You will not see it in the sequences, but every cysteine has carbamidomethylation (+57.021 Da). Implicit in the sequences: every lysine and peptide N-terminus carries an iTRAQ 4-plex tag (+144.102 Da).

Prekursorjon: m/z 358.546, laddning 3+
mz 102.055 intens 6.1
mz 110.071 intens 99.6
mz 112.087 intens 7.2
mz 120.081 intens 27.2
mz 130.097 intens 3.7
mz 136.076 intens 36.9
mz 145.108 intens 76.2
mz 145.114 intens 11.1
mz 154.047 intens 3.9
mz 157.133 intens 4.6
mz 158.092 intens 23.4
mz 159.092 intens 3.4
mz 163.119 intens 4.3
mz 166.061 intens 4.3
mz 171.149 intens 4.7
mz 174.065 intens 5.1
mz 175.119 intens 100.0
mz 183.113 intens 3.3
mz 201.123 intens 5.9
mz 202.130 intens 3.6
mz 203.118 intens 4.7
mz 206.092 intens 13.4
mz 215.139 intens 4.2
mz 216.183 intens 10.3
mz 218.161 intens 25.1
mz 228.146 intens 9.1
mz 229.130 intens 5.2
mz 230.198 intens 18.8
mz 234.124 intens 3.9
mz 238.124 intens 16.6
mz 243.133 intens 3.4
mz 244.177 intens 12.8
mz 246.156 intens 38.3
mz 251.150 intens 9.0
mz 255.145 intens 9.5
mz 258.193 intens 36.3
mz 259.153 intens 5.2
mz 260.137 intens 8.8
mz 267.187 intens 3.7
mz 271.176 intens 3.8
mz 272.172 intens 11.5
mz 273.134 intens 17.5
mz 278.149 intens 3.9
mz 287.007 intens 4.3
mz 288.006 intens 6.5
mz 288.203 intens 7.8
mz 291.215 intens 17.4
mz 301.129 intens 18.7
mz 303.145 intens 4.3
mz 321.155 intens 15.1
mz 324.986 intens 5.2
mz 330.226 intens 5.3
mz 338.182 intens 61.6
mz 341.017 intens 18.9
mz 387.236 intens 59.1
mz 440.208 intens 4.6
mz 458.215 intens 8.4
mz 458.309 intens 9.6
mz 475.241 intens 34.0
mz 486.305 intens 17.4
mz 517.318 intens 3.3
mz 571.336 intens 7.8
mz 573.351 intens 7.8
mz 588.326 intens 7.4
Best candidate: LEVLHYR 99%
Calculated monoisotopic mass: 1072.6151 Da; Intensity explained: 66%; Bond coverage: 6 of 6; Protein match: Sphingomyelin phosphodiesterase 4 (Smpd4, Q6ZPR5); Location: 288-294; Species: Mus musculus
Labelled peaks:
m/z 102.055: imm. E
m/z 110.071: imm. H
m/z 112.087: imm. R-NH3
m/z 136.076: imm. Y
m/z 145.108: tag ion
m/z 158.092: y1-NH3
m/z 175.119: y1
m/z 230.198: a1
m/z 238.124: y3 2+
m/z 251.150: int. LH
m/z 258.193: b1
m/z 273.134: int. HY-CO
m/z 301.129: int. HY
m/z 321.155: y2-NH3
m/z 338.182: y2
m/z 387.236: b2
m/z 458.215: y3-NH3
m/z 458.309: a3
m/z 475.241: y3
m/z 486.305: b3
m/z 588.326: y4

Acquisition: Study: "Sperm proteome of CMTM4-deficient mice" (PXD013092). The specimen is from Mus musculus. Sample conditions: material: sperm; itraq mix: Cmtm4 knockout and wild type. Proteolysis: trypsin. Tandem mass spectra were obtained on Q Exactive.